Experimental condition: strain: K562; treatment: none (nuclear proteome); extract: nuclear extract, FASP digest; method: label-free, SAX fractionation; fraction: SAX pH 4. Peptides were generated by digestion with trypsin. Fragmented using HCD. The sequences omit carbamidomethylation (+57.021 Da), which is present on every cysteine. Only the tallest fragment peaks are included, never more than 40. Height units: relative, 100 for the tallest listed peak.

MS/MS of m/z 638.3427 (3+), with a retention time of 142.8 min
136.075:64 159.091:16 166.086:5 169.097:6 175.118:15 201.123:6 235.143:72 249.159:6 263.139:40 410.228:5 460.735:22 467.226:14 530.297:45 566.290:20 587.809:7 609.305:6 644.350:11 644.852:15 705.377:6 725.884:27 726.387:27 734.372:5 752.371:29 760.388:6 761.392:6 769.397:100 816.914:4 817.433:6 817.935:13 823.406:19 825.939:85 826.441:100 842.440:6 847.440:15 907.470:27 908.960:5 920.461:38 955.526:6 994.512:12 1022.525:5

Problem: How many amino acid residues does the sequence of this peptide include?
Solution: It contains 15 residues.

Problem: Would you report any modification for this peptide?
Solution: No modifications to list.

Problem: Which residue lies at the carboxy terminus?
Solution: Arginine (R)

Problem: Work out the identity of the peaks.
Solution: [(136.075, "imm. Y"), (175.118, "y1"), (201.123, "int IS"), (235.143, "a2"), (263.139, "b2"), (530.297, "y8++"), (587.809, "y9++"), (644.350, "y10++"), (644.852, "y10++ isotope"), (705.377, "y5-NH3"), (725.884, "y11++"), (726.387, "y11++ isotope"), (734.372, "b12-H2O++"), (760.388, "y12-H2O++"), (769.397, "y12++"), (817.433, "y13-NH3++"), (825.939, "y13++"), (826.441, "y13++ isotope"), (842.440, "y6-NH3"), (907.470, "y14++"), (955.526, "y7-NH3")]

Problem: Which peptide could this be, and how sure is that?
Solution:
- VYISYLDSIHFFRPR: 99%
Probable second peptide in the scan: NSGQHLPIFPAWVYER (3+, m/z 638.66): y3 467.226, y4 566.290, y5 752.371, y6 823.406, b8 847.440, y7 920.461, b9 994.512